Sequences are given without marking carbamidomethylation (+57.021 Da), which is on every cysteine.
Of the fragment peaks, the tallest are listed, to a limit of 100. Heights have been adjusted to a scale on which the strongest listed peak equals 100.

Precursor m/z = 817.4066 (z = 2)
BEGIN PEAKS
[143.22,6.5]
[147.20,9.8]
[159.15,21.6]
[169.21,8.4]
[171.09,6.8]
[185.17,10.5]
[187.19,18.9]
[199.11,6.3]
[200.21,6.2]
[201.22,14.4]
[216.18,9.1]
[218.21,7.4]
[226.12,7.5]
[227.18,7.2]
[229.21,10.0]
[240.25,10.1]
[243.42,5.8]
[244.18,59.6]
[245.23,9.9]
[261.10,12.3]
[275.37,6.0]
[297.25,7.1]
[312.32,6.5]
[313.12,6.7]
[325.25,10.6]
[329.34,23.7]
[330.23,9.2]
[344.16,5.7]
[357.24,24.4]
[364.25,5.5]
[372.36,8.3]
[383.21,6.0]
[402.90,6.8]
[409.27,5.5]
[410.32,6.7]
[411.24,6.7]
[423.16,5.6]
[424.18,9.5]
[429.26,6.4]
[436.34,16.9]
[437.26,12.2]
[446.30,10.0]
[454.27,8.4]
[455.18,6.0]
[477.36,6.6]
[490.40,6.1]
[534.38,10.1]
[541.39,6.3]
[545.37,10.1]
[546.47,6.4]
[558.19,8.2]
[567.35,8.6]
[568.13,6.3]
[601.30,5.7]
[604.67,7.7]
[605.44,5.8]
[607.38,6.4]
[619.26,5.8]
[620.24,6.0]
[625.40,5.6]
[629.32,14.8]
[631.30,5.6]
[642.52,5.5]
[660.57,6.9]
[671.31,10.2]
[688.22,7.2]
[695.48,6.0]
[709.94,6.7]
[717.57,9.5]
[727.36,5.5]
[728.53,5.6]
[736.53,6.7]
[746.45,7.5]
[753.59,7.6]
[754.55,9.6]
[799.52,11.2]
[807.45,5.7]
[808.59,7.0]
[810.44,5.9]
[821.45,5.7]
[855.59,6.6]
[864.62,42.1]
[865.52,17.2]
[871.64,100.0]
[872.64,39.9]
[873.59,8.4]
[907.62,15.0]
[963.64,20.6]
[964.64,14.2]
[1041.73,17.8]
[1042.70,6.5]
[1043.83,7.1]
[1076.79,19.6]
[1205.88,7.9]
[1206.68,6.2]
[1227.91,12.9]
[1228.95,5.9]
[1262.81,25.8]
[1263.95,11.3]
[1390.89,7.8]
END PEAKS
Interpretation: NEQGELVGFDVDIAK
Posterior probability: 99%
PTMs: none
Calculated monoisotopic mass: 1632.7995 Da
Mass error: -0.5 ppm
Matched intensity: 34%
Protein: Amino acid ABC transporter, periplasmic amino acid-binding protein (DR_0564, Q9RWV1)
Observed mass: 1632.799 Da
Residues the ladder does not order: N1-E2, D12-I13
Assigned peaks:
* 147.20 = y1
* 201.22 = y2-NH3
* 216.18 = a2
* 218.21 = y2
* 226.12 = b2-H2O
* 244.18 = b2
* 372.36 = b3
* 429.26 = b4
* 446.30 = y4
* 541.39 = b5-NH3
* 545.37 = y5
* 558.19 = b5
* 642.52 = y6-H2O
* 660.57 = y6
* 671.31 = b6
* 799.52 = a8
* 807.45 = y7
* 808.59 = parent-H2O 2+
* 810.44 = b8-NH3
* 864.62 = y8
* 865.52 = y8 isotope
* 963.64 = y9
* 964.64 = y9 isotope
* 1076.79 = y10
* 1205.88 = y11
* 1206.68 = y11 isotope
* 1262.81 = y12
* 1263.95 = y12 isotope
* 1390.89 = y13

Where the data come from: Proteolysis was carried out with trypsin. Fragmentation used: HCD. Fragment tolerance: 0.5 m/z.